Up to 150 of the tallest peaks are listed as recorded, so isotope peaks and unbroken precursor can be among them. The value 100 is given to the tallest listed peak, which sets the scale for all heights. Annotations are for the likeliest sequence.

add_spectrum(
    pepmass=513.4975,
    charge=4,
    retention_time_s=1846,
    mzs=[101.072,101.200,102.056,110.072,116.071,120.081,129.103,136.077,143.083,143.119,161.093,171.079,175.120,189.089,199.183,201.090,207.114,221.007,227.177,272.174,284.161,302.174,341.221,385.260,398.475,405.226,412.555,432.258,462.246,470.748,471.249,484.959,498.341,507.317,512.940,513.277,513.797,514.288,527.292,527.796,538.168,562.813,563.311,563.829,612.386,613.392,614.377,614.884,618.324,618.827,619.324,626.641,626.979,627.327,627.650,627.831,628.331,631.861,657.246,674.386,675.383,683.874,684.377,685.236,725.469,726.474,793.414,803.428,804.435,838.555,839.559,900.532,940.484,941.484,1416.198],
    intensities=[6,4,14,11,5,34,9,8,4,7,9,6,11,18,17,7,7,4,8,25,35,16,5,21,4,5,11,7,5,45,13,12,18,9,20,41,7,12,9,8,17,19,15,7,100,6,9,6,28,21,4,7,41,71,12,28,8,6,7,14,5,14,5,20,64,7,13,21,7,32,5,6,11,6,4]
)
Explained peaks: 175.120 -> y1+ +R, 432.258 -> y3+ +KE, 674.386 -> y5+ +LE, 803.428 -> y6+ +E, 940.484 -> y7+ +H, 470.748 -> y7++, 527.292 -> y8++ +I, 562.813 -> y9++ +A, 627.327 -> y10++ +E, 683.874 -> y11++ +I, 538.168 -> b4+, 685.236 -> b5+ +F, 618.324 -> y10-H2O++, 657.246 -> a5+, 102.056 -> Imm-E, 110.072 -> Imm-H, 120.081 -> Imm-F, 471.249 -> y7++ 13C, 527.796 -> y8++ 13C, 563.311 -> y9++ 13C, 618.827 -> y10-H2O++ 13C, 619.324 -> y10-H2O++ 13C2, 627.831 -> y10++ 13C, 628.331 -> y10++ 13C2, 675.383 -> y5+ 13C, 684.377 -> y11++ 13C, 804.435 -> y6+ 13C, 941.484 -> y7+ 13C
Sequence: M(ox)NM(ox)EFIEAIHELEKER (0.99)
PTMs: oxidation on M1 and oxidation on M3
Molecular formula: C87H139N23O30S2
Monoisotopic mass: 2049.9500 Da
From protein: Transcription termination/antitermination protein NusA (nusA, A0A8S0X0F1)
Position in protein: 1-16
Taxon: Acididesulfobacillus acetoxydans
Precursor neutral mass: 2049.961 Da
Apparently also in the isolation window: STLINLIPR (2+), giving 189.089 -> b2+, 272.174 -> y2+, 302.174 -> b3+, 385.260 -> y3+, 498.341 -> y4+, 612.386 -> y5+, 725.469 -> y6+, 838.555 -> y7+

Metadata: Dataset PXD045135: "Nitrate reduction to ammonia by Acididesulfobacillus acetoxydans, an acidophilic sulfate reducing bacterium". Sample origin: Acididesulfobacillus acetoxydans. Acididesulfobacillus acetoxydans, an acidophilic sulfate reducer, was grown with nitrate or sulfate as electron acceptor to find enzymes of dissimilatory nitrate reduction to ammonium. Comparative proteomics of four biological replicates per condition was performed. Proteins were subjected to digestion with trypsin. MS/MS on Orbitrap Exploris 480, fragmentation by HCD.